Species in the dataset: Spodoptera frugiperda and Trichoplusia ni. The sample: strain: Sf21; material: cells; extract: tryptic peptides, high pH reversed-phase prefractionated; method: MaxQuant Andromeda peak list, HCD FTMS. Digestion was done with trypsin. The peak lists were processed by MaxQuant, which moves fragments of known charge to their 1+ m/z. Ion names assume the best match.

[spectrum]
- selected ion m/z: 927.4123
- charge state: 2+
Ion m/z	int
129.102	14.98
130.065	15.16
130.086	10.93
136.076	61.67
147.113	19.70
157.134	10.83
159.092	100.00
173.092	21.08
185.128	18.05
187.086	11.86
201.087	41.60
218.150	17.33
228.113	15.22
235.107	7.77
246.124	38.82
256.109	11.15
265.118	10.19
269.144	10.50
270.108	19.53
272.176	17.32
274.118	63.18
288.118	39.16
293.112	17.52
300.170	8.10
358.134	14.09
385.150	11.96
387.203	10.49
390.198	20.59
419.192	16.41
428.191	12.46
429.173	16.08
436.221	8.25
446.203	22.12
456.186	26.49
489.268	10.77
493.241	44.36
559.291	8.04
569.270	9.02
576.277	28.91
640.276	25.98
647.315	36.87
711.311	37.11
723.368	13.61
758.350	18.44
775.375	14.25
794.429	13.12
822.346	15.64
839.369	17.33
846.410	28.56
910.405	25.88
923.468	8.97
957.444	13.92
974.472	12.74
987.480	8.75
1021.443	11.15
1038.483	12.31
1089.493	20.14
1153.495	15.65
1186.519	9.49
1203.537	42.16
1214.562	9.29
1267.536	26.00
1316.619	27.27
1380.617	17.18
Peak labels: 147.113 [y1] | 218.150 [y2] | 436.221 [y3] | 493.241 [y4] | 640.276 [y5] | 711.311 [y6] | 839.369 [y7] | 910.405 [y8] | 1153.495 [y10] | 1267.536 [y11] | 1380.617 [y12] | 201.087 [b2] | 288.118 [b3] | 129.102 [y1-18] | 130.086 [y1-17] | 419.192 [y3-17] | 576.277 [y5-64] | 647.315 [y6-64] | 775.375 [y7-64] | 822.346 [y7-17] | 846.410 [y8-64] | 974.472 [y9-64] | 1021.443 [y9-17] | 1089.493 [y10-64] | 1203.537 [y11-64] | 1316.619 [y12-64] | 270.108 [b3-18] | 456.186 [b4-18] | 569.270 [b5-18] | 173.092 [a2] | 246.124 [int SW-28] | 256.109 [int SW-18] | 272.176 [int WL-28] | 274.118 [int SW] | 300.170 [int WL] | 358.134 [int NDQ] | 387.203 [int SWL] | 429.173 [int NDQA] | 159.092 [imm. W]
Matches:
- AESWLNDQAQAM[Oxidation]GW[Dioxidation]AK (very likely)
Calculated monoisotopic mass: 1852.8050 Da; Precursor error: +2.7 ppm; Intensity explained: 72%; Cleavages seen: 13 of 15; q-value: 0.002; Neutral mass: 1852.810 Da; Stretches of unproven order: A1-E2, D7-Q8